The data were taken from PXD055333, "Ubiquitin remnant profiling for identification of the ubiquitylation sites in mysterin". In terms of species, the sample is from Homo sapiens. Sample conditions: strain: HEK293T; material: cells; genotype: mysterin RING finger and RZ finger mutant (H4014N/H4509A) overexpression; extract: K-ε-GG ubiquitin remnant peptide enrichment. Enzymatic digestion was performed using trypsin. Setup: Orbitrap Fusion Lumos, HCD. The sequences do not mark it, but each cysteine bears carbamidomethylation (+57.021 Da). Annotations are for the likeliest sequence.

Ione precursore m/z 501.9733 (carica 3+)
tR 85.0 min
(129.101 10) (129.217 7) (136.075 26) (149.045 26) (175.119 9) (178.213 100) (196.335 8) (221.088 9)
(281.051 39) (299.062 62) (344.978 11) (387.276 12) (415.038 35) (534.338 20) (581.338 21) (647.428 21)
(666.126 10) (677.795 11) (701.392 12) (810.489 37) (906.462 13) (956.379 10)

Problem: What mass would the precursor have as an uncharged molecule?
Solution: Neutral mass = 3 × (m/z − 1.00728) = 1502.898 Da.

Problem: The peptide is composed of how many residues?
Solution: A total of 13 residues.

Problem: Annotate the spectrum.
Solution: 175.119: y1 +R; 387.276: y3 +LV; 534.338: y4 +F; 647.428: y5 +L; 810.489: y6 +Y; 581.338: b6; 136.075: Imm-Y

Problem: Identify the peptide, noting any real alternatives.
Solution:
1. GLKPNAIYLFLVR (prob. 0.99)

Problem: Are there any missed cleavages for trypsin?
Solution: There are none.